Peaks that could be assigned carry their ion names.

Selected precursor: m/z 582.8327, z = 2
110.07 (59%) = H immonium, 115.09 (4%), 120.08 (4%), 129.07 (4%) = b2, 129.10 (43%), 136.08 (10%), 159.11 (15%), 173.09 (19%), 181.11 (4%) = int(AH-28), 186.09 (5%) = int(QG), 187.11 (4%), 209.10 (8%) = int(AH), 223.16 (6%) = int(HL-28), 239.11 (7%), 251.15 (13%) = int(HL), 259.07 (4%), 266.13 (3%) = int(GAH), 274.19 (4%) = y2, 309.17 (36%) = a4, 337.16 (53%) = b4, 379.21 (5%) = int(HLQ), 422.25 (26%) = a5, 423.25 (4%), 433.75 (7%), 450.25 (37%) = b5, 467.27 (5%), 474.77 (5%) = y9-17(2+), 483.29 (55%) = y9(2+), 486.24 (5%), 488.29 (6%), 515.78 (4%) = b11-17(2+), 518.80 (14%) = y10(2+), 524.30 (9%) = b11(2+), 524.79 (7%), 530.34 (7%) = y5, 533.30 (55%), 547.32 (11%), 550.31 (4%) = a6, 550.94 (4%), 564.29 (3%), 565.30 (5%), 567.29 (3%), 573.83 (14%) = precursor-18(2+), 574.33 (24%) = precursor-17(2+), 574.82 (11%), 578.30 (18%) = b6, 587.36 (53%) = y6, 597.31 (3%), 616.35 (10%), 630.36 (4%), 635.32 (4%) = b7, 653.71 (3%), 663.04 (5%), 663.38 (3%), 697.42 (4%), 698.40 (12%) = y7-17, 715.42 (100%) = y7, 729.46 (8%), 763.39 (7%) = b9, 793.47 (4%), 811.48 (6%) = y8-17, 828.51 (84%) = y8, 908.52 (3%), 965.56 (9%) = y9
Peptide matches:
1. AGAHLQGGAKRV | 0.99
Modified residues: none
Formula: C49H85N19O14
Theoretical neutral mass: 1163.6523 Da
Explained intensity: 71%
Cleavages seen: 9 of 11
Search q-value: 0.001
Protein match: Glyceraldehyde-3-phosphate dehydrogenase (GAPDH, P04406)
Location: 108-119
Organism: Homo sapiens

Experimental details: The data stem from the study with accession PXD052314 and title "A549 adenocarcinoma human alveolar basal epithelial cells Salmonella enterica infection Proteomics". Organisms in this study: Escherichia coli and Homo sapiens. Sample details: strain: A549; material: cells. No protease step here; the peptides were measured undigested. Fragmentation by HCD; spectra measured on Orbitrap Exploris 480.